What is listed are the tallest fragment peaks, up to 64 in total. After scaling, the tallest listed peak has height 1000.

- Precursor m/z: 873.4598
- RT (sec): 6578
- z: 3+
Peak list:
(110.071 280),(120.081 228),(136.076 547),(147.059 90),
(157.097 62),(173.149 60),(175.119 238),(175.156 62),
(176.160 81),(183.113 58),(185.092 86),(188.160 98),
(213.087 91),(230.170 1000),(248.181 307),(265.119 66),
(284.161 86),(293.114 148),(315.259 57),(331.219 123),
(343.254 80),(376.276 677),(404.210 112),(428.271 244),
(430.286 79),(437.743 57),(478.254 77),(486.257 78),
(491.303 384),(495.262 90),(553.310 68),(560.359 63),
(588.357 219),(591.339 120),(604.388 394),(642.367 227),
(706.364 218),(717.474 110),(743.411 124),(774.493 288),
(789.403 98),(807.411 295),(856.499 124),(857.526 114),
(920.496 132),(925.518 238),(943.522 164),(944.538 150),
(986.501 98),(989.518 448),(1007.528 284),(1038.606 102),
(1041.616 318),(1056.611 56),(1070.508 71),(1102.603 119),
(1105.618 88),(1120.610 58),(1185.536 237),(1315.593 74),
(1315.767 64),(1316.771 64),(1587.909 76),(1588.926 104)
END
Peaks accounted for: y1 +K[TMT6plex] = 376.276 | y2 +D = 491.303 | y3 +L = 604.388 | y4 +L = 717.474 | y5 +G = 774.493 | y8 +PSM[Oxidation] = 1105.618 | y8^2 = 553.310 | b2 +[TMT6plex]-M[Oxidation]T = 478.254 | b3 +L = 591.339 | b4 +D = 706.364 | b5 +T = 807.411 | b6 +L = 920.496 | b7 +S = 1007.528 | b8 +I = 1120.610 | y6-CH4SO = 857.526 | y8-CH4SO = 1041.616 | b4-CH4SO = 642.367 | b5-CH4SO = 743.411 | b5-H2O = 789.403 | b6-CH4SO = 856.499 | b7-H2O = 989.518 | b8-CH4SO = 1056.611 | b8-H2O = 1102.603 | Y immonium = 136.076 | intact tag = 230.170
Matches:
1. [TMT6plex]-M[Oxidation]TLDTLSIYETPSM[Oxidation]GLLDK[TMT6plex], firm, 98%
Monoisotopic mass: 2617.3636 Da
Mass error: -2.3 ppm
Share of listed intensity explained: 58%
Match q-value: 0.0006
Organism: Homo sapiens
Observed mass: 2617.358 Da
Residues the ladder does not order: M1-T2, Y9-T11, P12-M14

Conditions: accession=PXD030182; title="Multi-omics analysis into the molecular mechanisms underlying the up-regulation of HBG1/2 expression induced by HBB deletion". Taxon: Homo sapiens. Experimental condition: strain: HUDEP2; material: cells; mixed conditions: wild type and HBB knockout. The proteins had been digested by trypsin. Fragmentation: HCD; instrument: LTQ Orbitrap.